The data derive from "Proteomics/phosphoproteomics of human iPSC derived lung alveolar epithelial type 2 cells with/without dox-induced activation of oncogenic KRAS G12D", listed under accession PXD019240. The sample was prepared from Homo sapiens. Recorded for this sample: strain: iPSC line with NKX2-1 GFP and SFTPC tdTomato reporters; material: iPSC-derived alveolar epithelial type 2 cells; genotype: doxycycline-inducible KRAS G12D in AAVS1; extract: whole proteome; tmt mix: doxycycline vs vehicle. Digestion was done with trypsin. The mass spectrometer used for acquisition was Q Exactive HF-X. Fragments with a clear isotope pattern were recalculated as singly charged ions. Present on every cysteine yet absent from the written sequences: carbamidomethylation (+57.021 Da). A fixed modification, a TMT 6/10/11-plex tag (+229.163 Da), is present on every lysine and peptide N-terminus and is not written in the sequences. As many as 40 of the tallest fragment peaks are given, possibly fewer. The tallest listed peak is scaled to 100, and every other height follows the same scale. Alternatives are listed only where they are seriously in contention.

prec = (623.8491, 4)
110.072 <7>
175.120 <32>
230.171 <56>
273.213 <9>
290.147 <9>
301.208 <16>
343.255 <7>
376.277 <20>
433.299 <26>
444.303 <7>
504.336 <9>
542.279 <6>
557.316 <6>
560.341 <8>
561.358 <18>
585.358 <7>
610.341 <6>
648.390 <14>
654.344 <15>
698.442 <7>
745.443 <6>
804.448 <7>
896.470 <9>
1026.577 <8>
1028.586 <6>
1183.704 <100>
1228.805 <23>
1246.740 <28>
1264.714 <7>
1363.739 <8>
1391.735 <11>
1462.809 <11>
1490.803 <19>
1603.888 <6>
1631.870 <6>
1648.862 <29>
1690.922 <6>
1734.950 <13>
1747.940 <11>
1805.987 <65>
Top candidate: APPDGMSGPRPVVLSGPSGAGK, probability 99%
Formula: C103[13C]8H184N28[15N]2O32S
Precursor mass error: +2.0 ppm
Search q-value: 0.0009
Order not fixed by the main ion series: P2-D4, G5-V12
Assigned peaks: y1 (376.277); y2 (433.299); y3 (504.336); y4 (561.358); y5 (648.390); y6 (745.443); b1 (301.208); b4 (610.341); b12 (1391.735); b13 (1490.803); b14 (1603.888); b15 (1690.922); b16 (1747.940); a1 (273.213); a12 (1363.739); a13 (1462.809); whole tag (230.171)